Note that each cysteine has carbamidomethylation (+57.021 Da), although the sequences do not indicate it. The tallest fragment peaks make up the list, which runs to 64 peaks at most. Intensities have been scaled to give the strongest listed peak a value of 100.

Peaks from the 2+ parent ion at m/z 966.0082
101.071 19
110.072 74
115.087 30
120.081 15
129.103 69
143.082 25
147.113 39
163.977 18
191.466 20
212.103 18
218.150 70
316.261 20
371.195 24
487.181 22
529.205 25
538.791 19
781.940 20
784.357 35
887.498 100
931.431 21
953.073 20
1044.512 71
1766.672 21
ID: (carb)-VLDFEHFLPMLQTVAK
Conf.: 0.40
Alternative assignments: other, probability 0.60
Observed mass: 1930.002 Da
What each peak is:
147.11	y(1)
218.15	y(2)
887.50	y(8)
143.08	b(1)
371.20	b(3)
784.36	b(6)
931.43	b(7)
1044.51	b(8)
129.10	y(1)-H2O
115.09	a(1)
529.21	internal DFEH
101.07	imm(Q)
110.07	imm(H)
120.08	imm(F)

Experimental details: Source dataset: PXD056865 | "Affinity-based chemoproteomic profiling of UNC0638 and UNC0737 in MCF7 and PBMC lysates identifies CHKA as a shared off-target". The sample was prepared from Homo sapiens. Sample details: strain: MCF7; material: whole cell lysate; extract: affinity pull-down on immobilised UNC0965 (biotinylated UNC0638). Proteins were subjected to digestion with trypsin. For these measurements the instrument was Q Exactive. Charge deconvolution was applied to those fragments whose charge was readable.